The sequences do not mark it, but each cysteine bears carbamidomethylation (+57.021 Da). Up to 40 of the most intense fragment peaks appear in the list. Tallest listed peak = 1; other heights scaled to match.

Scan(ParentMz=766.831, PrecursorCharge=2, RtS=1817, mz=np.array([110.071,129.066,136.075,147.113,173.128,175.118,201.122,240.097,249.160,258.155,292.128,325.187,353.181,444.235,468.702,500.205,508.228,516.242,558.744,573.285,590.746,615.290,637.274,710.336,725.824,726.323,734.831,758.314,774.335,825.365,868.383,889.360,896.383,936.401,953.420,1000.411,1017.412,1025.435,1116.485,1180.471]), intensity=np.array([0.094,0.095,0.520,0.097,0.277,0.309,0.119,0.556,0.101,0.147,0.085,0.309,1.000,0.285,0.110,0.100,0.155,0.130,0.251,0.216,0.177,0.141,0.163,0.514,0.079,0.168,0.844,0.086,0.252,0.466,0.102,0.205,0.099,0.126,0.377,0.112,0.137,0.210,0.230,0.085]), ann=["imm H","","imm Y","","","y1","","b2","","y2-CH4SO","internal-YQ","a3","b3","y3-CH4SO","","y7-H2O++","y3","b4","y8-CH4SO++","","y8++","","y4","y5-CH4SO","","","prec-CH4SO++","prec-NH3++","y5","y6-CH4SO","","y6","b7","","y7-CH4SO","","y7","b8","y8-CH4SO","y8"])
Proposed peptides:
- [-17.0265]-QQLYQDHEWM[+15.9949]R - almost certain
Formula: C67H93N19O21S | Calculated monoisotopic mass: 1531.6514 Da | Intensity explained: 82% | Backbone bonds with an ion: 8 of 10 | Precursor neutral mass: 1531.647 Da

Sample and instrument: The proteins had been digested by trypsin. The mass spectrometer used was Q Exactive, with HCD as the fragmentation method.